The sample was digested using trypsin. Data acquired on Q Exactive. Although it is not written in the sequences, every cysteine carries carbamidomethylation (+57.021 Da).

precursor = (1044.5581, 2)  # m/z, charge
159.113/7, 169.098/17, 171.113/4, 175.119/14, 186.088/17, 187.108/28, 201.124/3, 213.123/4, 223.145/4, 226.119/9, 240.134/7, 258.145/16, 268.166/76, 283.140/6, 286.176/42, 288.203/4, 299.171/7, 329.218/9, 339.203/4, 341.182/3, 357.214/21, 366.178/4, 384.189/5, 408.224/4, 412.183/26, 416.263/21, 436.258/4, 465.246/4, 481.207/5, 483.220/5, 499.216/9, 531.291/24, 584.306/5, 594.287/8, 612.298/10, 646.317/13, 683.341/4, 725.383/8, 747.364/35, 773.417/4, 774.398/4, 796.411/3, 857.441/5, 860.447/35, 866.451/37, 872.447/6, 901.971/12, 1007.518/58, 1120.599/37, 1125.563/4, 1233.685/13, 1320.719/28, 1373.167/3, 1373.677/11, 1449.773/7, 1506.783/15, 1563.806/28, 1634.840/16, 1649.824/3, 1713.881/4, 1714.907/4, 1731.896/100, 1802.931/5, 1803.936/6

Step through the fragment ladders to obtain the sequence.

The 2+ precursor at m/z 1044.5581 corresponds to a neutral mass of 2087.102 Da.

y ladder from the C-terminus, baseline water + proton = 19.018:
y1 175.119: +156.101 = R
y2 288.203: +113.084 = L/I
y3 416.263: +128.060 = Q
y4 531.291: +115.028 = D
y5 646.317: +115.026 = D
y6 747.364: +101.047 = T
y7 860.447: +113.083 = L/I
y8 1007.518: +147.071 = F
y9 1120.599: +113.081 = L/I
y10 1233.685: +113.086 = L/I
y11 1320.719: +87.034 = S
y12 1449.773: +129.054 = E
y13 1506.783: +57.010 = G
y14 1563.806: +57.023 = G
y15 1634.840: +71.034 = A
y16 1731.896: +97.056 = P
y17 1802.931: +71.035 = A
Step from the final y ion to the whole peptide (MH+): 285.18 = an unresolved gap

We read the b series from the N-terminus, starting from a proton (1.007):
b2 187.108: +186.101 = perhaps S + V (order unknown)
b3 286.176: +99.068 = V
b4 357.214: +71.038 = A

Combined: [186.101 Da]VAPAGGESLLFLTDDQLR. These steps give only the mass of each gap. L is written for L/I.

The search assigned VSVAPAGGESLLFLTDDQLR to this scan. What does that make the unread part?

186.101 Da is VS, whose residues add up to 186.100.
Peptide mass: 2087.090 Da (calculated).

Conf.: 0.90
Matched peaks:
1731.896	y16
268.166	b3-H2O
1007.518	y8
286.176	b3
866.451	y16++
1120.599	y9
860.447	y7
747.364	y6
1320.719	y11
1563.806	y14
187.108	b2
412.183	PAGGE internal
531.291	y4
416.263	y3
357.214	b4
186.088	AGG internal
169.098	b2-H2O
258.145	SVA internal
1634.840	y15
1506.783	y13
175.119	y1
1233.685	y10
646.317	y5
901.971	y17++
329.218	a4
226.119	PAG internal
499.216	PAGGES internal
725.383	y12++
1449.773	y12
240.134	APA internal
159.113	a2
283.140	PAGG internal
1803.936	y17 iso1
1802.931	y17
857.441	y16-H2O++
171.113	VA internal
339.203	b4-H2O
288.203	y2
1713.881	y16-H2O
436.258	b5-H2O
201.124	SL internal